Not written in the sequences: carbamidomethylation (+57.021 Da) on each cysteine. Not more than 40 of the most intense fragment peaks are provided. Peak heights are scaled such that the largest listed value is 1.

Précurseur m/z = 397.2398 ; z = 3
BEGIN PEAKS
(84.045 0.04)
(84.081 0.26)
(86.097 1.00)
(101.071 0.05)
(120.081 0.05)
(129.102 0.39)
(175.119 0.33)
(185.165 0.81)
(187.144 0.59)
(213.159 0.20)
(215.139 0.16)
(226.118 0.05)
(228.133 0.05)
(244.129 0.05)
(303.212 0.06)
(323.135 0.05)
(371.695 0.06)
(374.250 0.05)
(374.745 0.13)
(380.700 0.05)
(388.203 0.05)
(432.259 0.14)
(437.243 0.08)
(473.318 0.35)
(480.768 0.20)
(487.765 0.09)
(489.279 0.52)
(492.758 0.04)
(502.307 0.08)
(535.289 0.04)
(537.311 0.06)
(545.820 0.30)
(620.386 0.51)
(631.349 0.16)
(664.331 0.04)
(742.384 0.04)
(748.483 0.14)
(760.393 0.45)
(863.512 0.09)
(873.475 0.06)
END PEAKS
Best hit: VLNDKFGIKR
P(correct): 0.99
Other possibilities: -
Modified residues: none
Elemental formula: C54H92N16O14
Theoretical neutral mass: 1188.6979 Da
Share of listed intensity explained: 67%
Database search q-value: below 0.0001
Protein: Glyceraldehyde-3-phosphate dehydrogenase (BATR1942_14955, A0ABM5M1G9)
Taxon: Bacillus atrophaeus
Ions assigned: 175.119 [y1 +R]; 303.212 [y2 +K]; 473.318 [y4 +GI]; 620.386 [y5 +F]; 748.483 [y6 +K]; 374.745 [y6^2+]; 863.512 [y7 +D]; 432.259 [y7^2+]; 489.279 [y8^2+ +N]; 545.820 [y9^2+ +L]; 213.159 [b2 +VL]; 480.768 [y8-NH3^2+]; 537.311 [y9-NH3^2+]; 185.165 [a2]; 228.133 [internal-LN]; 244.129 [internal-DK]; 84.081 [K-NH3 immonium]; 86.097 [L/I immonium]; 120.081 [F immonium]
Likely interfering peptide: VLTIEEQAKR [z=3] - 374.250 [y3]; 502.307 [y4]; 631.349 [y5]; 760.393 [y6]; 873.475 [y7]

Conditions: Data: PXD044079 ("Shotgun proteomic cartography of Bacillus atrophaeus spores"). Sample origin: Bacillus atrophaeus ATCC 9372. Experimental condition: strain: ATCC 9372; material: spores; extract: SDS-PAGE single band, trypsin digest. The digestion used trypsin. Spectra were acquired on Q Exactive HF.